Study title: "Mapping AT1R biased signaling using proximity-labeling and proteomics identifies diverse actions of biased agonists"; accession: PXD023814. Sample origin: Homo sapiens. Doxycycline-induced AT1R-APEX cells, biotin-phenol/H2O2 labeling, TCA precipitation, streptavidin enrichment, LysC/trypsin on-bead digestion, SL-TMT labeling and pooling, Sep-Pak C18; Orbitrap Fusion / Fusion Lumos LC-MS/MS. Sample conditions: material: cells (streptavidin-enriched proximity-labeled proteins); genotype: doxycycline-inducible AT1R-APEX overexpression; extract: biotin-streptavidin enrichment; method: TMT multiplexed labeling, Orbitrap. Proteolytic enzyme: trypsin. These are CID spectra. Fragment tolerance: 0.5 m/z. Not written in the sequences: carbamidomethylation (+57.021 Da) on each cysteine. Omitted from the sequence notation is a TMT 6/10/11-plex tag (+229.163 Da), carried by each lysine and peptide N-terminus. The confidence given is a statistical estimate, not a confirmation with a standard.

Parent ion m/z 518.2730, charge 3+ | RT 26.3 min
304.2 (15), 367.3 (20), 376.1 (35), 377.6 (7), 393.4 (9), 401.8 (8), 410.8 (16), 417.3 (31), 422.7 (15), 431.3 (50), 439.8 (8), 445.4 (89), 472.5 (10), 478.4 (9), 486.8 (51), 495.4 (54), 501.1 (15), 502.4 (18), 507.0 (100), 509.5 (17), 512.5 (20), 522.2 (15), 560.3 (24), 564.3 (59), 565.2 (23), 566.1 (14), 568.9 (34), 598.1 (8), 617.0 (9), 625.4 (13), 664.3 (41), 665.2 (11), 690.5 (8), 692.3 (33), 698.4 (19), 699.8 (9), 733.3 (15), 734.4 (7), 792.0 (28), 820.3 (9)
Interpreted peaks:
- 304.2: y2+ +ER
- 417.3: y3+ +L
- 564.3: y4+ +F
- 692.3: y5+ +Q
- 820.3: y6+ +Q
- 410.8: y6++
- 522.2: b2+ +YE
- 733.3: b4+ +PN
- 431.3: b5++ +Q
- 495.4: b6++ +Q
- 568.9: b7++ +F
- 625.4: b8++ +L
- 401.8: y6-H2O++
- 512.5: prec-H2O+++
- 565.2: y4+ iso1
- 734.4: b4+ iso1
Match: YEPNQQFLER - secure
Chemical formula: C67[13C]4H106N17[15N]O21
Theoretical neutral mass: 1551.7884 Da
Precursor error: +5.6 ppm
Bonds covered: 6 of 9
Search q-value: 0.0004
From protein: 1-phosphatidylinositol 4,5-bisphosphate phosphodiesterase beta-3 (PLCB3, Q01970)
Protein positions: 279-288
Organism: Homo sapiens
Precursor neutral mass: 1551.797 Da
Residues whose order the peaks leave open: Y1-E2, P3-N4, E9-R10